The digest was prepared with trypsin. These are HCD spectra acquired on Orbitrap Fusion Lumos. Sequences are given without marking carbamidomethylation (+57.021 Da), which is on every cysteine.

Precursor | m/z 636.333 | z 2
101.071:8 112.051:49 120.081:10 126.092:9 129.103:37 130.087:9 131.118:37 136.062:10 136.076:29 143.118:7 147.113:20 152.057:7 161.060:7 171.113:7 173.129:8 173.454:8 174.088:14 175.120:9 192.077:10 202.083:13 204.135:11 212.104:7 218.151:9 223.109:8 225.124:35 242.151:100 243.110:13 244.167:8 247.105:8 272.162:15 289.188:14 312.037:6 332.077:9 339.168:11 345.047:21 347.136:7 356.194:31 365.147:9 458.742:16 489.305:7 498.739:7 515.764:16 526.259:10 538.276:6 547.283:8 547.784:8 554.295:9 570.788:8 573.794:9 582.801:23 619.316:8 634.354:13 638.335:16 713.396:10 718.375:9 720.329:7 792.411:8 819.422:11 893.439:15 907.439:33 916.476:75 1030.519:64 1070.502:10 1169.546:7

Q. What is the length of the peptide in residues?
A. The peptide is 12 residues long.

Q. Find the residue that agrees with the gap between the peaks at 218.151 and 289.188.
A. The match is alanine (A): gap 71.037, residue mass 71.037.

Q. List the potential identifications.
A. LQNPTNDTVAAK - 99%

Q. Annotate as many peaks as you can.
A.
101.071  imm(Q)
129.103  y1-H2O
130.087  y1-NH3
143.118  internal VA-CO
147.113  y1
171.113  internal VA
212.104  internal NP
218.151  y2
225.124  b2-NH3
242.151  b2
243.110  internal QN
272.162  y3-NH3
289.188  y3
339.168  b3-NH3
356.194  b3
458.742  y9++
489.305  y5
515.764  y10++
554.295  b5
570.788  y11-H2O++
718.375  y7
819.422  y8
916.476  y9
1030.519  y10

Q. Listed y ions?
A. y1, y2, y3, y5, y7, y8, y9 and y10.

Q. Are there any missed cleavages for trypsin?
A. None.

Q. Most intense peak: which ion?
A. At m/z 242.151 the ion is b2, which denotes the first 2 residues (LQ), charge 1+.

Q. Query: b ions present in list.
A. b2, b3 and b5.